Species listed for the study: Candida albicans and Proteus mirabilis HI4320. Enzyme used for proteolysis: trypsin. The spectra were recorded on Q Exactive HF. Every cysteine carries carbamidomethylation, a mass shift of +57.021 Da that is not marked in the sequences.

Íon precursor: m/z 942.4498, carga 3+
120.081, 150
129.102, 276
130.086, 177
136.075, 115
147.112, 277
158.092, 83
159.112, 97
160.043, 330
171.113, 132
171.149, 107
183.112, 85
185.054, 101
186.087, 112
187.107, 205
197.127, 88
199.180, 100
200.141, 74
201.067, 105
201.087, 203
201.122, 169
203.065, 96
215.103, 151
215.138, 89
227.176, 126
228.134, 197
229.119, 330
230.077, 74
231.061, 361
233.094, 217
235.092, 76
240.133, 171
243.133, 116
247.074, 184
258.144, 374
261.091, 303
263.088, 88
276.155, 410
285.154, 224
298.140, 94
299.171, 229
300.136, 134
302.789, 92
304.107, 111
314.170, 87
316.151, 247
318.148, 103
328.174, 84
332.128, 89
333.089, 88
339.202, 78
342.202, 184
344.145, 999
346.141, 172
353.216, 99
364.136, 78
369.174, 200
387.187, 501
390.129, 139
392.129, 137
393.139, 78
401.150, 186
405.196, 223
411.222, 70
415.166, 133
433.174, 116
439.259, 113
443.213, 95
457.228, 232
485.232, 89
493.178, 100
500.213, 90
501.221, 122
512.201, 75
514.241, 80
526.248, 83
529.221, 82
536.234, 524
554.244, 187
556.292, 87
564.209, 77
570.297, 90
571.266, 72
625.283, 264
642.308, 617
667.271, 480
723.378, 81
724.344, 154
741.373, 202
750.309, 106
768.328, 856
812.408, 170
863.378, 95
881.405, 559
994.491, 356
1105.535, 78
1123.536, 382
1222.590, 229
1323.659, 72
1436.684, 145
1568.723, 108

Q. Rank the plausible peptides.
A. DDILNAVAEMSVMDVVELITMMEEK - 0.99

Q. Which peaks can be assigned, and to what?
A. 129.102 -> y1-H2O, 130.086 -> y1-NH3, 147.112 -> y1, 158.092 -> internal-NA-CO, 159.112 -> internal-SV-CO, 171.113 -> internal-AV, 186.087 -> internal-NA, 187.107 -> internal-SV, 197.127 -> internal-IT-H2O, 199.180 -> internal-IL-CO, 200.141 -> internal-LN-CO, 201.087 -> internal-AE, 201.122 -> internal-DI-CO, 203.065 -> a2, 215.103 -> internal-DV, 215.138 -> internal-IT, 227.176 -> internal-IL, 228.134 -> internal-LN, 229.119 -> internal-DI, 231.061 -> b2, 233.094 -> internal-TM, 235.092 -> internal-MM-CO, 243.133 -> internal-EL, 247.074 -> internal-MD, 258.144 -> y2-H2O, 261.091 -> internal-EM, 263.088 -> internal-MM, 276.155 -> y2, 285.154 -> internal-NAV, 299.171 -> internal-LNA, 300.136 -> internal-MSV-H2O, 314.170 -> internal-DVV, 316.151 -> a3, 318.148 -> internal-MSV, 332.128 -> internal-AEM, 342.202 -> internal-DIL, 344.145 -> b3, 346.141 -> internal-VMD, 364.136 -> internal-TMM, 387.187 -> y3-H2O, 390.129 -> internal-MEE, 392.129 -> internal-MME, 405.196 -> y3, 433.174 -> internal-SVMD, 443.213 -> internal-DVVE, 457.228 -> b4, 493.178 -> internal-TMME, 536.234 -> y4, 554.244 -> b5-NH3, 571.266 -> b5, 625.283 -> b6-NH3, 642.308 -> b6, 667.271 -> y5, 724.344 -> b7-NH3, 741.373 -> b7, 750.309 -> y6-H2O, 768.328 -> y6, 812.408 -> b8, 881.405 -> y7, 994.491 -> y8, 1105.535 -> y9-H2O, 1123.536 -> y9, 1222.590 -> y10, 1436.684 -> y12

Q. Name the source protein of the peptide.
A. Large ribosomal subunit protein bL12 (rplL, B4EYV0, Proteus mirabilis), residues 6 to 30.

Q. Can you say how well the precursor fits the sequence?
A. Theoretical m/z 942.4491; mass error +0.8 ppm.

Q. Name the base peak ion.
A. m/z 344.145 corresponds to b3, i.e. the first 3 residues (DDI), charge 1+.

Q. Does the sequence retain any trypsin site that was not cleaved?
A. No.